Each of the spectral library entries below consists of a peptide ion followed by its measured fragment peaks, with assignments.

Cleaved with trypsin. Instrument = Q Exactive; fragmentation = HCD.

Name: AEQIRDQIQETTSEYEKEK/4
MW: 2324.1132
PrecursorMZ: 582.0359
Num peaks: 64
101.0715 463 immonium Q
102.0554 494 immonium E
129.1024 381 y1-18
130.0866 124 y1-17
136.0758 246 immonium Y
147.1126 129 y1
155.0815 261
173.0923 999 a2
176.0206 178
178.0533 671
183.1494 100
185.0923 125
194.0305 130
201.0872 496 b2
210.0252 164
238.0567 143
240.1342 162
258.1095 168 internal-EQ
258.1451 188 y2-18
329.1459 135 b3
335.0563 119
336.0383 128
353.0659 570
354.0500 141
404.2514 206 y3
456.7209 95 y7^2
507.2449 124 y8^2
513.2770 198 internal-QIRD
525.2398 175
533.2916 184 y4
567.7847 171
588.3088 172
613.2739 88
622.2890 100 y10^2
624.3090 178
641.3386 347
642.3338 117
645.8268 128
668.8027 94
677.3152 199 y11-18^2
677.8090 236 y11-17^2
696.3585 384 y5
713.3596 106 b6
737.3978 101
752.3684 112
754.4268 199
755.4232 226
770.3723 93
825.4030 193 y6
841.4158 337 b7
865.4374 90
870.4391 187
882.4733 93
883.4757 130
912.4321 546 y7
936.4466 97
952.4166 234
954.5112 128 b8
1011.5199 93
1013.4773 355 y8
1033.5029 115
1114.5264 338 y9
1134.5461 105
1243.5771 195 y10
How sure: confident, 99%